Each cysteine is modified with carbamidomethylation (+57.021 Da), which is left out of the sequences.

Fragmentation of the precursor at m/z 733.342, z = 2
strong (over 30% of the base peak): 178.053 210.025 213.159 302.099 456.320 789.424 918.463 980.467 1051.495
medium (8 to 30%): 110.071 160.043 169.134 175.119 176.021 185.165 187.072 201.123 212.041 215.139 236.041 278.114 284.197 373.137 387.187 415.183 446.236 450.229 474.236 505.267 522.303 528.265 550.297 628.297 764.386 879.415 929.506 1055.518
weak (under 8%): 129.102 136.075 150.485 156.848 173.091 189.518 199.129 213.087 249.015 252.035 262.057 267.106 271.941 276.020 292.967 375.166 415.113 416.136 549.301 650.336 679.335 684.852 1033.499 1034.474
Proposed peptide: ADDIATDNTVSSTR
ID confidence: 0.99
PTMs: none
Elemental formula: C57H96N18O27
Theoretical neutral mass: 1464.6692 Da
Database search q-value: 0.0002
Stretches of unproven order: A1-D2, S11-T13
Peak identities:
- y1, 175.12
- b2, 187.07
- b3, 302.10
- a4, 387.19
- b4, 415.18
- y4, 450.23
- y5, 549.30
- y6, 650.34
- y7, 764.39
- y8, 879.42
- y9, 980.47
- y10-H2O, 1033.50
- y10-NH3, 1034.47
- y10, 1051.50

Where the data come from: The proteins were cleaved with trypsin. Instrument used: Orbitrap Fusion. The software merged each recognised isotope cluster into one peak at charge 1.